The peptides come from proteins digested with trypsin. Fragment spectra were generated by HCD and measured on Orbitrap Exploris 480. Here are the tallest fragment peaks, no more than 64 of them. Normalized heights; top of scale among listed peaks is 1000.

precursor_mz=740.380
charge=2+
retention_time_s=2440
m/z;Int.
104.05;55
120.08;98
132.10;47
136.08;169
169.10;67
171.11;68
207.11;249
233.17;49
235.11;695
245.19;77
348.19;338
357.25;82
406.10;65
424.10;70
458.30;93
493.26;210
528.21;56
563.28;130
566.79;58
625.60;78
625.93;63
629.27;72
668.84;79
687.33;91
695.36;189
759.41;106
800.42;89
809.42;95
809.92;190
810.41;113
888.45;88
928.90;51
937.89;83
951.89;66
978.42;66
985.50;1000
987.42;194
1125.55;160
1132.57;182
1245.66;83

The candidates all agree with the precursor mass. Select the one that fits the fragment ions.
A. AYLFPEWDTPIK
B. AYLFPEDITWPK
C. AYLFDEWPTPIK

Result: A, AYLFPEWDTPIK. Ion matches (b and y): 11 for A, 9 for B and 9 for C.

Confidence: 90%
Peak identities:
357.25	y3
458.30	y4
759.41	y6
888.45	y7
985.50	y8
493.26	y8++
1132.57	y9
566.79	y9++
1245.66	y10
235.11	b2
348.19	b3
207.11	a2
528.21	PEWD internal
120.08	Imm-F
136.08	Imm-Y